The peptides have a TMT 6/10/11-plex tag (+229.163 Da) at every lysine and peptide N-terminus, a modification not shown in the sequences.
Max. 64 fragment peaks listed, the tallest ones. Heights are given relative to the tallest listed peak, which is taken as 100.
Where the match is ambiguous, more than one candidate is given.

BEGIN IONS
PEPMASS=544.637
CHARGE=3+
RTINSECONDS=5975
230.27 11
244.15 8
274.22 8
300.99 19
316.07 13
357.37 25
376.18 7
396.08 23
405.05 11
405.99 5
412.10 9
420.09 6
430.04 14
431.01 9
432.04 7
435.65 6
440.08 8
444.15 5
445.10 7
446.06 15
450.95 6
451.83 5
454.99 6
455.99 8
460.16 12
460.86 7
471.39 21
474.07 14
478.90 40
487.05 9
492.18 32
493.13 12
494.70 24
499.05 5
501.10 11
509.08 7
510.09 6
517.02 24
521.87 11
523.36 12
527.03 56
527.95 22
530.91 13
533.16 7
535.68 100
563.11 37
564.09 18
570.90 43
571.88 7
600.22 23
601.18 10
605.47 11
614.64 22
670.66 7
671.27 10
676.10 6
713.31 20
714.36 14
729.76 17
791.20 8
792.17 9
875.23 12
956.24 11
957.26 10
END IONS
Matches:
- QEIIQDLASMVR - 95%
- QEIIQDLAAM[+15.9949]VR - 5%
The evidence is split between these peptides.
Modified residues: only the fixed ones
Chemical formula: C67[13C]4H123N18[15N]O22S
Theoretical neutral mass: 1630.8915 Da
Matched intensity: 52%
Bonds covered: 10 of 11
Protein match: Protein argonaute-3 (AGO3, Q9H9G7)
Observed mass: 1630.889 Da
Order not fixed by the main ion series: Q1-E2
Peaks accounted for, taking the likeliest candidate: y2 (274.22); y3 (405.05); y4 (492.18); y5 (563.11); y6 (676.10); y7 (791.20); y7 2+ (396.08); y8 2+ (460.16); y9 2+ (517.02); b2 (487.05); b3 (600.22); b4 (713.31); b6 (956.24); b6 2+ (478.90); b7 2+ (535.68); b8 2+ (570.90); b9 2+ (614.64); b11 2+ (729.76); y4-H2O (474.07); b9-H2O 2+ (605.47); y4 M+1 (493.13); y5 M+1 (564.09); b3 M+1 (601.18)

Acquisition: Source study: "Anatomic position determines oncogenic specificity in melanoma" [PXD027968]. Sample source (organism): Homo sapiens. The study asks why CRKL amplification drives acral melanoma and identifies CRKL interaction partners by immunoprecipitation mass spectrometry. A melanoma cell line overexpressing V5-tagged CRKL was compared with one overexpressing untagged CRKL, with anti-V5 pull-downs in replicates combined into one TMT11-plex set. Recorded for this sample: strain: WM3918; material: melanoma cells; genotype: CRKL overexpression; extract: anti-V5 immunoprecipitation; multiplexed groups: V5-tagged CRKL bait (6 replicates) and untagged CRKL control (5 replicates). Protein cleavage by trypsin. Instrument: Orbitrap Fusion Lumos; fragmentation: CID. MS2 resolution: low (0.5 m/z tolerance).